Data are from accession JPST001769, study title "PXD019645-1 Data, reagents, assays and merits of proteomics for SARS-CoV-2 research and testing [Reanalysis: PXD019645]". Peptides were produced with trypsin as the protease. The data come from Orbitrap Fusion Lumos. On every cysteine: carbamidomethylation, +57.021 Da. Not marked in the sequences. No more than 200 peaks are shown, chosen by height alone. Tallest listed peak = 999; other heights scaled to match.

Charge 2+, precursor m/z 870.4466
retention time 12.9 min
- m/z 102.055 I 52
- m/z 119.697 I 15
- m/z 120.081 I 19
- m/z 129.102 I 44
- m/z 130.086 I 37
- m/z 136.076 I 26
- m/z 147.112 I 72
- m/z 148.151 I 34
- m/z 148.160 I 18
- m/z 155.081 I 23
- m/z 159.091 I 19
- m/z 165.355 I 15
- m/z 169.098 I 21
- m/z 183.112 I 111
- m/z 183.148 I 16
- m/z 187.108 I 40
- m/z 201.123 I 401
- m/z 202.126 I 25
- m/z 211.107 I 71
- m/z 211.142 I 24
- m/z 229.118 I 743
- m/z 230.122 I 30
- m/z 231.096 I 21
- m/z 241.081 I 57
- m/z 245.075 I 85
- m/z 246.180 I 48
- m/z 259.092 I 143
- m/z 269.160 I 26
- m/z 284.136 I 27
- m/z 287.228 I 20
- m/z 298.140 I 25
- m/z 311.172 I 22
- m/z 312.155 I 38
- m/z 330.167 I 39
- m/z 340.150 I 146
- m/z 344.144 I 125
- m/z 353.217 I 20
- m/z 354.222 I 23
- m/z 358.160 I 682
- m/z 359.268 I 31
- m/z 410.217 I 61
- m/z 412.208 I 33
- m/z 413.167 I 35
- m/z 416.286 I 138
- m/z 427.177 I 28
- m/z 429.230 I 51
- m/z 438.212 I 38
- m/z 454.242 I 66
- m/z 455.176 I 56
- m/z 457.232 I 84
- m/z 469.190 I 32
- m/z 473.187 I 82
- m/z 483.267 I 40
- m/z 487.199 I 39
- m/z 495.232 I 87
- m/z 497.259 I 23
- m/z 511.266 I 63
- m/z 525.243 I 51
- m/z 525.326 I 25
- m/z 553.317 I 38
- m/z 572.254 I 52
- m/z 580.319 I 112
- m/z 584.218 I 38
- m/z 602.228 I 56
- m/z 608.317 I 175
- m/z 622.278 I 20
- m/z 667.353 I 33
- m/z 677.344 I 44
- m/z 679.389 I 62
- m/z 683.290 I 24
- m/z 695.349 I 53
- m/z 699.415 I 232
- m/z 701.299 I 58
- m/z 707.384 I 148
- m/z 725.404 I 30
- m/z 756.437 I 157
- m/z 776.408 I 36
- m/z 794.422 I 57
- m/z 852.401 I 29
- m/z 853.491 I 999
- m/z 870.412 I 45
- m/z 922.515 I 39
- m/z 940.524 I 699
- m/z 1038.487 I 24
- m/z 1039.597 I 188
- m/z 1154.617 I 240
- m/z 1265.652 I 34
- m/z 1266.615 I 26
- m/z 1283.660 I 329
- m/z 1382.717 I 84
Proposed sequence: VEEVEDVSPGPWGLVK (confidence 0.99)
Modified residues: none | Precursor mass error: +0.5 ppm | Share of listed intensity explained: 79% | Backbone bonds with an ion: 13 of 15 | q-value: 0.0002
What each peak is:
y1 147.11
y2 246.18
y3 359.27
y4 416.29
y6 699.42
y7 756.44
y8 853.49
y9 940.52
y10 1039.60
y11 1154.62
y12 1283.66
y13 1382.72
b2 229.12
b3 358.16
b4 457.23
b6 701.30
y1-H2O 129.10
y1-NH3 130.09
y9-H2O 922.52
y12-H2O 1265.65
b2-H2O 211.11
b3-H2O 340.15
b6-H2O 683.29
a2 201.12
a3 330.17
a4 429.23
PG internal 155.08
VS-H2O internal 169.10
VS internal 187.11
EE-CO internal 231.10
EE-H2O internal 241.08
ED internal 245.08
EE internal 259.09
VED internal 344.14
PGPW internal 438.21
PWGL internal 454.24
EVED internal 473.19
EEVE internal 487.20
PGPWG internal 495.23
PGPWGL internal 608.32
imm(E) 102.06
imm(W) 159.09
a2 iso1 202.13
b2 iso1 230.12